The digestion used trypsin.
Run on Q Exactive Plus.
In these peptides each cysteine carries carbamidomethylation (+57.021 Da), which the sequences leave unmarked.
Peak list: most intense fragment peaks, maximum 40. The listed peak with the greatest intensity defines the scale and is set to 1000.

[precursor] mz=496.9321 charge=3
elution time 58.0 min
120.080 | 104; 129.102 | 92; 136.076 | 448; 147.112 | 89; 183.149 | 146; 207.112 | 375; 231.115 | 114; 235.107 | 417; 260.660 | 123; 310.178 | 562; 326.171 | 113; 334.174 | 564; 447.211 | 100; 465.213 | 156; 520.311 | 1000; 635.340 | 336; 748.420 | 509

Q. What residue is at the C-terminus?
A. That is lysine (K).

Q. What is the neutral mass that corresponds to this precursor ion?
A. That works out to 1487.774 Da: (m/z − 1.00728) × 3.

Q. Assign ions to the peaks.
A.
mz,ion
147.11,y1
310.18,y2
520.31,y4
260.66,y4^2
635.34,y5
748.42,y6
235.11,b2
334.17,b3
465.21,b4
129.10,y1-H2O
207.11,a2
231.12,internal VM
326.17,internal LDP
120.08,imm(F)
136.08,imm(Y)

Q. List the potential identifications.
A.
#1 SFVMYILDPIYK (confident)

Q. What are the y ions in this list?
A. y1, y2, y4, y5 and y6.